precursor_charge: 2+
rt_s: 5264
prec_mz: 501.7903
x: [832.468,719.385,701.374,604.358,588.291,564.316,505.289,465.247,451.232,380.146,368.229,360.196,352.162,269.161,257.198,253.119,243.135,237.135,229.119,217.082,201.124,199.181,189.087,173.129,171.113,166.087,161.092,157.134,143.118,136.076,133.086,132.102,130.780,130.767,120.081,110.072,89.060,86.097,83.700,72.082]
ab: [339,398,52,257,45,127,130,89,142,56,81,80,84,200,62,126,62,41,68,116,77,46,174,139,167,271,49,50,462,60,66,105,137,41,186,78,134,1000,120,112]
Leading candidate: GLIDVHVHL
P(correct): 99%
Elemental formula: C46H75N13O12; Error: +0.2 ppm; Protein match: Multifunctional protein CAD (CAD, P27708); Measured neutral mass: 1001.566 Da; Residues the ladder does not order: G1-L2
Annotated peaks: 72.08 is Imm-V | 86.10 is Imm-L/I | 110.07 is Imm-H | 132.10 is y1+ | 143.12 is a2+ | 171.11 is b2+ | 201.12 is int(ID-CO) | 229.12 is int(ID) | 237.14 is int(VH) | 269.16 is y2+ | 352.16 is int(DVH) | 360.20 is y6++ | 368.23 is y3+ | 451.23 is int(DVHV) | 465.25 is int(IDVH) | 505.29 is y4+ | 604.36 is y5+ | 701.37 is y6-H2O+ | 719.39 is y6+ | 832.47 is y7+

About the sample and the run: Species of origin: Homo sapiens. About 98 million thawed leukemic blasts were snap-frozen. MHC class I peptides were immunopurified and analysed by label-free LC-MS/MS on a Q Exactive HF, mostly in two technical replicates per sample. Sample conditions: material: xenograft tumor from NSG mouse; clinical group: acute myeloid leukemia; extract: MHC class I peptides. Take into account that no protease digestion was applied to these peptides. Spectra were acquired on Q Exactive HF.